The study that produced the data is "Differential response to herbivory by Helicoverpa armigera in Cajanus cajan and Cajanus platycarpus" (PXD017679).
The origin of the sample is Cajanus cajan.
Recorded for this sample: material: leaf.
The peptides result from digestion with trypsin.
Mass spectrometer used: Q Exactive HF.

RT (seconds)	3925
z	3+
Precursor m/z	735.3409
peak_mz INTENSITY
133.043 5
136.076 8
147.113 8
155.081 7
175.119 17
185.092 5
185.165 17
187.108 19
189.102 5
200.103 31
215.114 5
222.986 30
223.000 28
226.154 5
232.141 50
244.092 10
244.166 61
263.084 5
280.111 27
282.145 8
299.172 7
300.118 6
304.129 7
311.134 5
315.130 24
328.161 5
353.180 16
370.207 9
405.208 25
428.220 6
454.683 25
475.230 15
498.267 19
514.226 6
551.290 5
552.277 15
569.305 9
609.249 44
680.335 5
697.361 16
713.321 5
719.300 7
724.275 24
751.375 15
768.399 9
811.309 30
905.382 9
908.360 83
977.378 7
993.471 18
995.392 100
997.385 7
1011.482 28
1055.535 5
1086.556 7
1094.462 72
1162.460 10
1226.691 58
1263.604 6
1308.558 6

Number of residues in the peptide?
22 residues in total.

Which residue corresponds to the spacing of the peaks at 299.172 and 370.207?
The residue matching the gap of 71.035 is alanine (A), residue mass 71.037.

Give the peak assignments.
175.12 (y(1)) | 185.09 (internal SP) | 187.11 (internal VS) | 200.10 (b(2)) | 215.11 (y(2)-NH3) | 232.14 (y(2)) | 244.09 (internal GAD) | 282.15 (b(3)-NH3) | 299.17 (b(3)) | 300.12 (internal PSD) | 315.13 (internal AGAD) | 328.16 (internal QAQ) | 353.18 (b(4)-NH3) | 370.21 (b(4)) | 454.68 (y(8)++) | 498.27 (b(5)) | 551.29 (b(6)-H2O) | 552.28 (b(6)-NH3) | 569.31 (b(6)) | 609.25 (y(5)) | 680.34 (b(7)-NH3) | 697.36 (b(7)) | 724.28 (y(6)) | 751.38 (b(8)-NH3) | 768.40 (b(8)) | 811.31 (y(7)) | 908.36 (y(8)) | 977.38 (y(9)-H2O) | 993.47 (b(11)-H2O) | 995.39 (y(9)) | 1011.48 (b(11)) | 1094.46 (y(10)) | 1308.56 (y(12))

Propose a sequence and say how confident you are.
QAVAQAQAGADVVSPSDMMDGR, 0.99

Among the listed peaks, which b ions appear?
b2, b3, b4, b5, b6, b7, b8 and b11.

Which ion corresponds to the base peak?
It is y(9) at m/z 995.392: the last 9 residues (SPSDMMDGR), charge 1+.

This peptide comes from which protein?
Delta-aminolevulinic acid dehydratase (KK1_003184, A0A151SQ66), residues 235 to 256.

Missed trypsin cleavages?
No missed cleavages.